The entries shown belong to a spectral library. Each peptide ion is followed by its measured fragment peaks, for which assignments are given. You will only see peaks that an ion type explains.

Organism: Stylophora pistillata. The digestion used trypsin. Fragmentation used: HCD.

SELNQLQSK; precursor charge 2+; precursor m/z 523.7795
129.102		18.54 y1-H2O
130.086		9.27 y1-NH3
147.113		19.71 y1
189.087		68.65 a2
216.135		4.15 y2-H2O
217.082		100.00 b2
228.135		10.87 int LN
234.145		30.25 y2
242.148		3.17 int QL
243.109		10.83 int NQ
330.165		7.68 b3
344.193		12.41 y3-H2O
345.178		11.45 y3-NH3
356.191		13.55 int LNQ
362.203		17.64 y3
407.228		2.77 y7-NH3 2+
444.206		3.49 b4
469.277		3.72 int LNQL
475.288		31.23 y4
586.321		10.37 y5-NH3
603.344		19.37 y5
700.362		9.66 y6-NH3
717.389		64.65 y6
813.446		11.30 y7-NH3
830.474		74.90 y7
Confidence: 99%

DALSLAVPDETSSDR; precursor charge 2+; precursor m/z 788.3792
143.118		3.16 int AV-CO
159.076		3.36 a2
171.113		1.77 int AV
173.129		4.28 int LS-CO
175.119		10.35 y1
187.071		7.81 b2
197.128		8.45 int VP
201.123		8.68 int LS
213.088		1.39 int PD
272.161		6.76 a3
300.155		8.30 b3
369.177		21.08 b4-H2O
387.186		9.07 b4
441.195		5.19 int VPDE
482.259		6.92 b5-H2O
500.270		3.19 b5
543.311		2.77 a6
553.298		10.13 b6-H2O
565.262		3.84 y5
571.310		10.00 b6
652.366		1.38 b7-H2O
670.374		1.54 b7
694.299		11.80 y6
888.377		1.73 y8-H2O
889.346		2.78 y8-NH3
906.379		100.00 y8
1005.450		28.56 y9
1076.486		35.64 y10
1189.570		11.71 y11
1276.600		13.54 y12
Confidence: 99%

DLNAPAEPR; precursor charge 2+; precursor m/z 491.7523
158.092		14.15 y1-NH3
175.118		10.74 y1
186.087		13.81 int NA
201.123		77.69 a2
228.134		3.14 int LN
229.118		28.39 b2
255.143		3.90 y2-NH3
272.172		38.50 y2
285.154		21.40 y5 2+
298.138		9.66 int PAE
325.147		3.23 b3-H2O
343.160		29.15 b3
414.195		9.46 b4
472.251		9.89 y4
569.303		100.00 y5
640.338		26.98 y6
737.357		13.76 y7-NH3
754.382		35.67 y7
Confidence: 99%